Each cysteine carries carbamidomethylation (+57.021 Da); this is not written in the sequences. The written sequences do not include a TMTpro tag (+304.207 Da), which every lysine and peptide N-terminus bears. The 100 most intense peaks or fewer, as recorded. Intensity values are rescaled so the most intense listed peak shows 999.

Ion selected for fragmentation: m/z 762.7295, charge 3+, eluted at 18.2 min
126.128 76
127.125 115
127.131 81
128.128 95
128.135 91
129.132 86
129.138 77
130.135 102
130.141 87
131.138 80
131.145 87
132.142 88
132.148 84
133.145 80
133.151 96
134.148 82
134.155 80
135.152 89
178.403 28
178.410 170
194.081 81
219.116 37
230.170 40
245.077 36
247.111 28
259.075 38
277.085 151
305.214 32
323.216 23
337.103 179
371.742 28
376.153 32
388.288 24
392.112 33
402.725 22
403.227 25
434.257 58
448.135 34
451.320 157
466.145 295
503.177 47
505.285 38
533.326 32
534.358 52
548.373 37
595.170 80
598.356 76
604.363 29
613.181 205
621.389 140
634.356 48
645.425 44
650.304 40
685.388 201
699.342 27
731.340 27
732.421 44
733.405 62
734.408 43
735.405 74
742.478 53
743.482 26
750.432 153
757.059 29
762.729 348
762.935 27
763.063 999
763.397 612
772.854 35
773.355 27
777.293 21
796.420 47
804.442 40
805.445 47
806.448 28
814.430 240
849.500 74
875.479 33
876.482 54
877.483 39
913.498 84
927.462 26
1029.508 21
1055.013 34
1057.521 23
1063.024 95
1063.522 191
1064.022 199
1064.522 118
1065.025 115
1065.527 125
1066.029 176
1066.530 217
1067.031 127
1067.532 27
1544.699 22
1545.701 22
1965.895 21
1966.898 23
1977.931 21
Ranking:
1. EVAEAATGEDASSPPPK with a sodium ion in place of a proton (+21.982 Da); the site is not settled (0.90)
Organism: Homo sapiens
Assigned peaks:
126.13 → tag reporter
127.13 → tag reporter
127.13 → tag reporter
128.13 → tag reporter
128.14 → tag reporter
129.13 → tag reporter
129.14 → tag reporter
130.14 → tag reporter
130.14 → tag reporter
131.14 → tag reporter
131.15 → tag reporter
132.14 → tag reporter
132.15 → tag reporter
133.15 → tag reporter
133.15 → tag reporter
134.15 → tag reporter
134.16 → tag reporter
135.15 → tag reporter
305.21 → whole tag
323.22 → y3++
371.74 → y4++
434.26 → b1
451.32 → y1
533.33 → b2
548.37 → y2
604.36 → b3
645.43 → y3
733.41 → b4
734.41 → b4 iso1
742.48 → y4
743.48 → y4 iso1
757.06 → parent-NH3+++
762.73 → parent+++
804.44 → b5
875.48 → b6
1544.70 → b13
1545.70 → b13 iso1

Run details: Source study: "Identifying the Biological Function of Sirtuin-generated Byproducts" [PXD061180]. Organism of origin: Homo sapiens. Recorded for this sample: strain: HCT116; material: cell lysate; extract: soluble fraction after 48-58 °C heat gradient; multiplexed treatments: water control, O-acetyl-ADP-ribose, ADP-ribose, nicotinamide, NAD, AMP (1 mM each). The proteins had been digested by trypsin. Run on Orbitrap Fusion Lumos, fragmented with HCD.